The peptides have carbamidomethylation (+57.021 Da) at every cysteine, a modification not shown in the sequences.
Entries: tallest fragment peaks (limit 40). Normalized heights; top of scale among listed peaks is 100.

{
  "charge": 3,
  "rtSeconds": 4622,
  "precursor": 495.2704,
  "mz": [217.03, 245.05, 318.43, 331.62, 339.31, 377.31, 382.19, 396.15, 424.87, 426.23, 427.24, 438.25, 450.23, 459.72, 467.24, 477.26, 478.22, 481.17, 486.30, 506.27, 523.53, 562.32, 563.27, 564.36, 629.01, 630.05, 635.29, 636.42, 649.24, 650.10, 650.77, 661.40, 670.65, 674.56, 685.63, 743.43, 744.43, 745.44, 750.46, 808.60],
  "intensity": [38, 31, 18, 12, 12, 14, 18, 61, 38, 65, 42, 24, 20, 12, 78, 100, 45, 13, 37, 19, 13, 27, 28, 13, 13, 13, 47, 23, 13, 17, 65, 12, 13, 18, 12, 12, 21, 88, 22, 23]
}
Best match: LLAPQLGGVEEAMR, probability 0.99
Mass error: +2.0 ppm
Intensity explained: 19%
Bonds covered: 6 of 13
Protein match: TIGR02265 family protein (MXAN_7408, Q1CVQ9)
Protein positions: 116-129
Taxon: Myxococcus xanthus
Neutral mass: 1482.789 Da
Peak annotations: 506.27 -> y4, 635.29 -> y5, 396.15 -> y7^2+, 424.87 -> y8^2+, 523.53 -> b5, 750.46 -> b8, 377.31 -> y3 or b4-H2O, 481.17 -> y9^2+ or b10-H2O^2+

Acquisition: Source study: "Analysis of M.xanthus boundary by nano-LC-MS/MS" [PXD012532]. Taxon: Myxococcus xanthus DK 1622. Sample conditions: strain: DK1622; material: colony cells from interaction zone; medium: CTT agar (1.5%); pairing: wild type with wild type (non-boundary); genotype: wild type. Digestion enzyme: trypsin. Spectra from LTQ Orbitrap Velos, fragmentation method CID. MS2 resolution: low (0.5 m/z tolerance).